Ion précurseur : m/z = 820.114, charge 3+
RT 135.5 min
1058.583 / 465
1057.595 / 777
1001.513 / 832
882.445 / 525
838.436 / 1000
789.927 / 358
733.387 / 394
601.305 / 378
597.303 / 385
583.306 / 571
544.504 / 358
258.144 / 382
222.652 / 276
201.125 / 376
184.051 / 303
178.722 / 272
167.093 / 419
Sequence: [Carbamidomethyl]-LPQSNLQYVTSITFLLTTYAK
Certainty: low, 40%
Annotation:
201.125	y2-NH3+
583.306	y5+
597.303	b5+
838.436	b7+
1001.513	b8+
1057.595	y9+

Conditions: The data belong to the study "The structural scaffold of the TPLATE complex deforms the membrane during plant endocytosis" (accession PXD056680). The sample originates from Arabidopsis thaliana. The study determines the structure and flexibility of the plant TPLATE endocytic complex by integrative structural approaches including crosslinking mass spectrometry. Purified TPLATE complex crosslinked with DSSO in solution, reduced, alkylated, Trypsin/LysC digested; nanoLC on 50 cm μPAC C18 column, Orbitrap Fusion Lumos data-dependent acquisition with stepped HCD. For digestion, trypsin was used.